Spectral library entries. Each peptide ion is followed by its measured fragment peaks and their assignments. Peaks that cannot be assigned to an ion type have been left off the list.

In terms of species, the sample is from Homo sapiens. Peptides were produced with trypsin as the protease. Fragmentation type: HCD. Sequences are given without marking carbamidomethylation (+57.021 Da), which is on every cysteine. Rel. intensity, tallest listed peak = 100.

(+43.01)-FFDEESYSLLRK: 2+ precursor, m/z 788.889
| 102.06 | 7 | = Imm-E
| 120.08 | 100 | = Imm-F
| 129.10 | 12 | = y1-H2O
| 130.09 | 6 | = y1-NH3
| 136.08 | 18 | = Imm-Y
| 147.11 | 9 | = y1
| 163.09 | 51 | = a1
| 191.08 | 50 | = b1
| 201.12 | 5 | = SL internal
| 235.11 | 5 | = FD-CO internal
| 245.08 | 14 | = DE internal
| 259.09 | 6 | = EE internal
| 263.10 | 11 | = FD internal
| 303.21 | 13 | = y2
| 338.15 | 10 | = b2
| 374.12 | 9 | = DEE internal
| 392.14 | 13 | = FDE internal
| 416.30 | 11 | = y3
| 453.18 | 9 | = b3
| 521.19 | 6 | = FDEE internal
| 529.38 | 9 | = y4
| 553.80 | 9 | = y9-H2O++
| 562.80 | 9 | = y9++
| 582.21 | 5 | = b4
| 616.41 | 29 | = y5
| 620.31 | 12 | = y10++
| 693.85 | 26 | = y11++
| 779.48 | 23 | = y6
| 780.37 | 15 | = parent-NH3++
| 866.51 | 51 | = y7
| 995.55 | 33 | = y8
| 1106.58 | 6 | = y9-H2O
| 1124.59 | 22 | = y9
| 1221.61 | 4 | = y10-H2O
| 1222.62 | 5 | = y10-H2O M+1
| 1239.62 | 38 | = y10
| 1386.69 | 15 | = y11
Confidence: very strong